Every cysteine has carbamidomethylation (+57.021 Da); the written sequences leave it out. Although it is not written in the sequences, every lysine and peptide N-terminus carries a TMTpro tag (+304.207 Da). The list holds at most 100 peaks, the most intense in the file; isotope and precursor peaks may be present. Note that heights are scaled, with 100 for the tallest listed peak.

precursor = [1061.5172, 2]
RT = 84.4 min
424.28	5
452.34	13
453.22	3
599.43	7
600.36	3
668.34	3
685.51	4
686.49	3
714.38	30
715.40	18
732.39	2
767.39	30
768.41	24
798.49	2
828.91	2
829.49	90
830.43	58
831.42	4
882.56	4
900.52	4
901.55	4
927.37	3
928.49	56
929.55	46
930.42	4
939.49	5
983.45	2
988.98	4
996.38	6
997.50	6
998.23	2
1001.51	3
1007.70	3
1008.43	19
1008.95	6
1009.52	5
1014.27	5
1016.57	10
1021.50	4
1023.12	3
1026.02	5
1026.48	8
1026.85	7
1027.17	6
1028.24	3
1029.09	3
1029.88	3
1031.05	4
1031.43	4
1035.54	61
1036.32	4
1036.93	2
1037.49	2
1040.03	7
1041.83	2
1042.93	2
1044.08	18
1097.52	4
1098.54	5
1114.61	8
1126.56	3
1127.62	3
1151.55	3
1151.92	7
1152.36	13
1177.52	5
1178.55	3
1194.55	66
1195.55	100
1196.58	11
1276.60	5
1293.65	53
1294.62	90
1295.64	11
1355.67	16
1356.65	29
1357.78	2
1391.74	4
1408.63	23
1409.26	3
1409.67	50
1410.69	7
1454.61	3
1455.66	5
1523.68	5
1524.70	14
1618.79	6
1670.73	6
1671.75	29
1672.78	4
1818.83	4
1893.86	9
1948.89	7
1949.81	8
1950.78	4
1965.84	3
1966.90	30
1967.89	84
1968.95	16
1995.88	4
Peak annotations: 668.34 = y5, 767.39 = y6, 882.56 = y7, 939.49 = y8, 996.38 = y9, 1097.52 = y10, 1194.55 = y11, 1293.65 = y12, 1408.63 = y13, 1523.68 = y14, 1670.73 = y15, 452.34 = b1, 599.43 = b2, 714.38 = b3, 829.49 = b4, 928.49 = b5, 1126.56 = b7, 1355.67 = b10, 1454.61 = b11, 1177.52 = y11-NH3, 1276.60 = y12-NH3, 424.28 = a1, 900.52 = a5, 997.50 = a6, 1098.54 = a7, 453.22 = b1 13C, 600.36 = b2 13C, 715.40 = b3 13C, 830.43 = b4 13C, 1178.55 = y11-NH3 13C
Ranking:
1. FFDDVPTGGDVYCVAR 99%
Modifications: only the fixed ones | Molecular formula: C89[13C]7H141N21[15N]2O29S | Theoretical neutral mass: 2121.0162 Da | Precursor mass error: +1.7 ppm | Backbone bonds with an ion: 11 of 15 | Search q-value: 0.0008 | Protein match: O-methyltransferase (KY5_6675, A0A291QJR9) | Position in protein: 227-242 | Termini: one end was not made by the enzyme | Order taken from the database: Y12-R16

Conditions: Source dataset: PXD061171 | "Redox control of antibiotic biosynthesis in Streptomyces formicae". The material is from Streptomyces formicae. Experimental condition: material: whole-cell biomass; medium: SFM agar; time: 5 days growth. Digested with trypsin. Precursors were fragmented using CID; instrument: Orbitrap Eclipse. Fragments were measured at unit resolution, so match them within 0.5 m/z.